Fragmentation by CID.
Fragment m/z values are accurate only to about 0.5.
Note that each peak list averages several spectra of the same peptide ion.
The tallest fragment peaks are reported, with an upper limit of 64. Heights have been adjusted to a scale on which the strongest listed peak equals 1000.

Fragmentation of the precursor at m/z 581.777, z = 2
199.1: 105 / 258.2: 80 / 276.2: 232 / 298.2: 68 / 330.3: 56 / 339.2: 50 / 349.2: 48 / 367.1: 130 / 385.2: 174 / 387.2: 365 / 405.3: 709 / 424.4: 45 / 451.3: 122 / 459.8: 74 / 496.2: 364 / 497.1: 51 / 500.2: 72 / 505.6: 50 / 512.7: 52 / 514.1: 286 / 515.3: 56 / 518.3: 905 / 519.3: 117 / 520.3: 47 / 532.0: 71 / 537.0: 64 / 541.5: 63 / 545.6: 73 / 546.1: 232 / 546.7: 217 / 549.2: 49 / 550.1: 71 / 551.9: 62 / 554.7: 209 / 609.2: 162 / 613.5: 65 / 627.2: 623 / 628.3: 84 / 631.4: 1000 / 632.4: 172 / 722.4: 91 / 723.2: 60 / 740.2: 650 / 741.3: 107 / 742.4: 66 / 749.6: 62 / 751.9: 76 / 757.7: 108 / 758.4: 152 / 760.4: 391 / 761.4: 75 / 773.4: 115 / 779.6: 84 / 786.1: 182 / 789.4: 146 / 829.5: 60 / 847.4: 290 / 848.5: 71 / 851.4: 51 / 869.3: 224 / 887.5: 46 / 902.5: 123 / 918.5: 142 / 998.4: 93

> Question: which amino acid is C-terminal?
Residue: lysine (K).

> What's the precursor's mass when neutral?
Computed: 1161.539 Da. Method: (m/z − 1.00728) × 2.

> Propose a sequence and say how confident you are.
EDASELLEEK
Confidence in the match: 0.99

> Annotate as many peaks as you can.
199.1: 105 n/a / 258.2: 80 y2-H2O / 276.2: 232 y2 / 298.2: 68 b3-H2O / 330.3: 56 n/a / 339.2: 50 n/a / 349.2: 48 n/a / 367.1: 130 n/a / 385.2: 174 b4-H2O / 387.2: 365 y3-H2O / 405.3: 709 y3 / 424.4: 45 y7²⁺ / 451.3: 122 n/a / 459.8: 74 y8²⁺ / 496.2: 364 n/a / 497.1: 51 n/a / 500.2: 72 y4-H2O / 505.6: 50 n/a / 512.7: 52 n/a / 514.1: 286 n/a / 515.3: 56 n/a / 518.3: 905 y4 / 519.3: 117 y4+i / 520.3: 47 n/a / 532.0: 71 n/a / 537.0: 64 n/a / 541.5: 63 n/a / 545.6: 73 n/a / 546.1: 232 n/a / 546.7: 217 n/a / 549.2: 49 n/a / 550.1: 71 n/a / 551.9: 62 n/a / 554.7: 209 n/a / 609.2: 162 n/a / 613.5: 65 y5-H2O / 627.2: 623 b6-H2O / 628.3: 84 b6-H2O+i / 631.4: 1000 y5 / 632.4: 172 y5+i / 722.4: 91 n/a / 723.2: 60 n/a / 740.2: 650 n/a / 741.3: 107 n/a / 742.4: 66 n/a / 749.6: 62 n/a / 751.9: 76 n/a / 757.7: 108 n/a / 758.4: 152 b7 / 760.4: 391 y6 / 761.4: 75 y6+i / 773.4: 115 n/a / 779.6: 84 n/a / 786.1: 182 n/a / 789.4: 146 n/a / 829.5: 60 y7-H2O / 847.4: 290 y7 / 848.5: 71 y7+i / 851.4: 51 n/a / 869.3: 224 n/a / 887.5: 46 b8 / 902.5: 123 n/a / 918.5: 142 y8 / 998.4: 93 b9-H2O

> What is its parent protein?
Serine--tRNA ligase, cytoplasmic (SPAC29A4.15, O14018), residues 71 to 80.

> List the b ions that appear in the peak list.
b7 and b8.